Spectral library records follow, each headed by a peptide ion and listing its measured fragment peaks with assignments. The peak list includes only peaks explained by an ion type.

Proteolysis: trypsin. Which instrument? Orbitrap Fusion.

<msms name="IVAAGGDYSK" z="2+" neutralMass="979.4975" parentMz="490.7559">
<productMz>768.353 185.165 213.160 129.102 626.279 697.316 147.112 867.422 284.197 397.209 130.086 136.075 234.145 171.113 569.261 143.081 115.086 143.117 301.114 750.339 230.077</productMz>
<I>100 77 35 31 24 22 17 11 10 8 6 5 5 3 3 3 2 2 2 2 2</I>
<ion>"y8" "a2" "b2" "y1-H2O" "y6" "y7" "y1" "y9" "b3" "y3" "y1-NH3" "immonium Y" "y2" "int. VA" "y5" "int. AA" "int. AA-CO" "int. VA-CO" "int. AGGD" "y8-H2O" "int. GGD"</ion>
</msms>
Estimated probability: 0.99

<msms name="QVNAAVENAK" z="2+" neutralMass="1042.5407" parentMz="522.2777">
<productMz>513.272 816.422 631.341 200.139 129.102 325.151 560.304 396.187 461.235 147.112 702.378 228.134 210.123 130.086 332.193 218.150 211.107 467.225 102.054 186.087 443.222 101.071 158.092 324.167 244.091 395.204 566.295 808.395 694.356 444.212 257.124</productMz>
<I>100 66 55 53 53 52 46 29 27 26 24 18 14 12 11 10 10 10 10 9 9 8 7 6 6 6 5 5 4 4 4</I>
<ion>"precursor-H2O++" "y8" "y6" "a2" "y1-H2O" "b3-NH3" "y5" "b4-NH3" "y4" "y1" "y7" "b2" "b2-H2O" "y1-NH3" "y3" "y2" "b2-NH3" "b5-NH3" "immonium E" "int. NA" "y4-H2O" "a1" "int. NA-CO" "b3-H2O" "int. EN" "b4-H2O" "b6-NH3" "b8-H2O" "b7-H2O" "y4-NH3" "int. NAA"</ion>
</msms>
Estimated probability: 0.99